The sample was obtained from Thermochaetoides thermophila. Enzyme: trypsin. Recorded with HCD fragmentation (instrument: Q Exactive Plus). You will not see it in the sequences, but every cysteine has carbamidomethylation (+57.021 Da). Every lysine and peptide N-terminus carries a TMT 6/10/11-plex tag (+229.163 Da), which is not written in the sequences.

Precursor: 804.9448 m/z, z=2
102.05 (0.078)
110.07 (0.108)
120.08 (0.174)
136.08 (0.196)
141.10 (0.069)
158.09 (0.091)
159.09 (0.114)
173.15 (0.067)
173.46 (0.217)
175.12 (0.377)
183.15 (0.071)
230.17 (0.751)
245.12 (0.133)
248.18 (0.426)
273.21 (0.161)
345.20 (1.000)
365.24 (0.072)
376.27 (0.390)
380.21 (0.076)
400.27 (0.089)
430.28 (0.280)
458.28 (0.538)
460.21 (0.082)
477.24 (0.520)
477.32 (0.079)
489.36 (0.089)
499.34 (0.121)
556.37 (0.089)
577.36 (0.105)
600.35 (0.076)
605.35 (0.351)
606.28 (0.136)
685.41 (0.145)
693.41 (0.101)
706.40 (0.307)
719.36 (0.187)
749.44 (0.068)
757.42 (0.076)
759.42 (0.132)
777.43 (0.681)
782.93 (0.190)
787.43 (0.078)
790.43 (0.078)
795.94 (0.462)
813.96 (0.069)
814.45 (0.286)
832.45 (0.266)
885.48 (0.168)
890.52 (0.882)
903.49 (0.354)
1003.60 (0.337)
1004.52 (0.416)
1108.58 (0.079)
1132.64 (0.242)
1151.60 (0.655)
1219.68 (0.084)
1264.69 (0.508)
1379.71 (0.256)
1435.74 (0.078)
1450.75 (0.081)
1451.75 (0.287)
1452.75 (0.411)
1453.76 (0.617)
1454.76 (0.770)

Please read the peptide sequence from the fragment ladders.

The neutral mass of the precursor (m/z 804.9448, 2+) is 1607.875 Da.

y ladder, read from the C-terminal end, beginning with water plus a proton (19.018):
y1 175.12: +156.10 = R
y? 477.24: +302.12 = an open gap
y? 606.28: +129.04 = E
y? 719.36: +113.08 = L/I
y? 832.45: +113.09 = L/I
y? 903.49: +71.04 = A
y? 1151.60: +248.11 = a gap consistent with F + T
y? 1264.69: +113.09 = L/I
MH+ exceeds the last y ion by 344.19, corresponding to D with the terminal +229.16

Take a proton (1.007) as the start and read the b series from the N-terminus:
b1 345.20: +344.19 = D with the terminal +229.16
b2 458.28: +113.08 = L/I
b3 605.35: +147.07 = F
b4 706.40: +101.05 = T
b5 777.43: +71.03 = A
b6 890.52: +113.09 = L/I
b7 1003.60: +113.08 = L/I
b8 1132.64: +129.04 = E
b9 1219.68: +87.04 = S
Whole peptide (MH+, less water) minus the last b ion: 371.19 = an open gap

Given the precursor mass, the b ion at 1219.68 and the y ion at 175.12 break bonds that are 215.09 apart: a gap consistent with N + T, or Q + S

Partial sequence: DLFTALLES[gap 215.09]R. Leu and Ile weigh the same, so both are written L.

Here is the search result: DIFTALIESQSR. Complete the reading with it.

215.09 = QS (calculated 215.091)
Total: 1607.872 Da calculated, 1607.875 Da from the precursor.

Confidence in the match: secure, 99%
Explained peaks: {"102.05": "imm(E)", "120.08": "imm(F)", "158.09": "y1-NH3", "175.12": "y1", "230.17": "whole tag", "245.12": "y2-NH3", "345.20": "b1", "430.28": "a2", "458.28": "b2", "460.21": "y4-NH3", "477.24": "y4", "577.36": "a3", "605.35": "b3", "606.28": "y5", "706.40": "b4", "719.36": "y6", "749.44": "a5", "759.42": "b5-H2O", "777.43": "b5", "795.94": "parent-H2O 2+", "832.45": "y7", "885.48": "y8-H2O", "890.52": "b6", "903.49": "y8", "1003.60": "b7", "1132.64": "b8", "1151.60": "y10", "1219.68": "b9", "1264.69": "y11"}